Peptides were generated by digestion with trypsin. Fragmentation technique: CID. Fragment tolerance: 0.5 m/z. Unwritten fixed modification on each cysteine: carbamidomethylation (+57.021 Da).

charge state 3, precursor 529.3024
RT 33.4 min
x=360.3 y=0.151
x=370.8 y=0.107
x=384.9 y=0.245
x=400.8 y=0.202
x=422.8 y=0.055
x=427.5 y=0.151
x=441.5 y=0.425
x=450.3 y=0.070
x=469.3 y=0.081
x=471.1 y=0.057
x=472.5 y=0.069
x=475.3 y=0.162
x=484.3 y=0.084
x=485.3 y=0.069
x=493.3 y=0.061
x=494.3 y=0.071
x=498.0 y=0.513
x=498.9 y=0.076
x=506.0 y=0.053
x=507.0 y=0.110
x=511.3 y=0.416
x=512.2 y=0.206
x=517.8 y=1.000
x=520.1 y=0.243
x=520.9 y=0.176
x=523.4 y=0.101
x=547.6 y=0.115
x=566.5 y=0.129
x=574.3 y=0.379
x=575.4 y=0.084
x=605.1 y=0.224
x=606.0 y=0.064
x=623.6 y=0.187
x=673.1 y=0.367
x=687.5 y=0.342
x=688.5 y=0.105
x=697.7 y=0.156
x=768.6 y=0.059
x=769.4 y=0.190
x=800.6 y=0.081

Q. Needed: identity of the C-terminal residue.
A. Arginine, written R.

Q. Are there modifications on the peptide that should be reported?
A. No, none.

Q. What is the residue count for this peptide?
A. 14 residues long.

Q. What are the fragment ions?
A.
y3 360.3
b7-H2O^2 384.9
y7^2 400.8
b8-H2O^2 441.5
b8^2 450.3
y8^2 469.3
y4 475.3
y9^2 498.0
b9^2 507.0
precursor-H2O^3 523.4
b10-H2O^2 547.6
y10^2 566.5
y5 574.3
b11-H2O^2 605.1
y11^2 623.6
y12^2 673.1
y6 687.5
y6 13C 688.5
y7 800.6

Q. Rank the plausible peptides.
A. QLVNHGHILVDGKR
Estimated confidence: 99%
Other candidates: none in contention

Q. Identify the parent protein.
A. Small ribosomal subunit protein uS4 (rpsD, A6QHQ3), residues 112 to 125.

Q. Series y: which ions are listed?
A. y3, y4, y5, y6, y7, y8, y9, y10, y11 and y12.

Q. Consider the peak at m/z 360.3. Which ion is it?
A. m/z 360.3 corresponds to y3, i.e. the last 3 residues (GKR), charge 1+.